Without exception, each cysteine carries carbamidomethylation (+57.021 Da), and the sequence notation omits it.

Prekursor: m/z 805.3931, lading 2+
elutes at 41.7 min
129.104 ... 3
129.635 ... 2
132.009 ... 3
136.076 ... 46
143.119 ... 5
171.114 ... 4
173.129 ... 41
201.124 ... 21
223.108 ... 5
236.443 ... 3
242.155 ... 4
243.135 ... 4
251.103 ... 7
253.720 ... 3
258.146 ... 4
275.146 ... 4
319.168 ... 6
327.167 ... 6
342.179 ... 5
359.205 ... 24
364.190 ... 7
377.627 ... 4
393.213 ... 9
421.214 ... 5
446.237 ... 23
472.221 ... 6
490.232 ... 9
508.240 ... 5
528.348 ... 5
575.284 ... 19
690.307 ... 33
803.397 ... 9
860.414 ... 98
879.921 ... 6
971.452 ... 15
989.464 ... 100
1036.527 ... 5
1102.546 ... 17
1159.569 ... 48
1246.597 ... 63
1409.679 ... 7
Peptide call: SLYSGIEGLDESPSR, high
Mods: none
Mass error: +5.3 ppm
Bond coverage: 11 of 14
From protein: Partitioning defective 3 homolog (PARD3, Q8TEW0)
Position in protein: 717-731
Order not shown by the fragments: S1-L2, P13-R15
Ion assignments: {"y3+": 359.205, "y4+": 446.237, "y5+": 575.284, "y6+": 690.307, "y7+": 803.397, "y8+": 860.414, "y9+": 989.464, "y10+": 1102.546, "y11+": 1159.569, "y12+": 1246.597, "y13+": 1409.679, "b2+": 201.124, "b3+": 364.190, "b5+": 508.240, "y3-NH3+": 342.179, "y9-H2O+": 971.452, "b5-H2O+": 490.232, "a2+": 173.129, "int. GI-CO": 143.119, "int. GI": 171.114, "int. YS-CO": 223.108, "int. IE": 243.135, "int. YS": 251.103, "int. SGI": 258.146, "int. LYSG": 421.214, "Imm-Y": 136.076}

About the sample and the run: Sample source (organism): Homo sapiens. Peptides were fragmented with HCD.